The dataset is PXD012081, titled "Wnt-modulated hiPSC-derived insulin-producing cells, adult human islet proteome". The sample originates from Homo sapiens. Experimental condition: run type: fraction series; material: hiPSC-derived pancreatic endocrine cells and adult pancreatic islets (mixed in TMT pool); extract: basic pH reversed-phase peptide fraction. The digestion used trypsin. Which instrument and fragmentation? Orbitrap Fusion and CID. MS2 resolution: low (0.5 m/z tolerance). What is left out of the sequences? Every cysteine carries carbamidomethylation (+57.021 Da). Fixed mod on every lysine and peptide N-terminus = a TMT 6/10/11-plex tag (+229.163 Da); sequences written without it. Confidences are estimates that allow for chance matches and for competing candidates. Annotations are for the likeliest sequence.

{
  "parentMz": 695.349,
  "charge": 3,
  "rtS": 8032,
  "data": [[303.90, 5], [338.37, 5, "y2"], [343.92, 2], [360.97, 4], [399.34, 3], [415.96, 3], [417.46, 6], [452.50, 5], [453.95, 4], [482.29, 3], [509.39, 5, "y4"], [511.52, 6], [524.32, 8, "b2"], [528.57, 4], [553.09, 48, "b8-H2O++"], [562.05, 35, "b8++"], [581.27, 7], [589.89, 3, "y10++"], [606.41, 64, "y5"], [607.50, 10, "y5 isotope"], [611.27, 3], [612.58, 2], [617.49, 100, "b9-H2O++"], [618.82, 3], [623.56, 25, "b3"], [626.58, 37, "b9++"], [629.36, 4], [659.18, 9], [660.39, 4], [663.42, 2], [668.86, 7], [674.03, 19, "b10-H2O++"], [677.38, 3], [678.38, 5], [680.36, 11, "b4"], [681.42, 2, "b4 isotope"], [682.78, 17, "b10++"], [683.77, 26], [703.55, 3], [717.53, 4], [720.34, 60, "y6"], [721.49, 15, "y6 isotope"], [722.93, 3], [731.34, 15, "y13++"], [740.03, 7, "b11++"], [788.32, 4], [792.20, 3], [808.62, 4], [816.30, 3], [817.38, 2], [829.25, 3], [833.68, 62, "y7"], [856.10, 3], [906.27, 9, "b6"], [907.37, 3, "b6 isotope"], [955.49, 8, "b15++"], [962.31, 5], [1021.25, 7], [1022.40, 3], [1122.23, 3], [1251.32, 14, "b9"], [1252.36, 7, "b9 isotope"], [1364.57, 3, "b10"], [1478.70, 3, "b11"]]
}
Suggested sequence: FFVGPEDTEINPGNYR
How sure: 0.99
Modified residues: only the fixed ones
Intensity explained: 77%
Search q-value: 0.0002
Protein match: Inositol hexakisphosphate and diphosphoinositol-pentakisphosphate kinase 2 (PPIP5K2, O43314)
Residues: 7-22
Precursor neutral mass: 2083.025 Da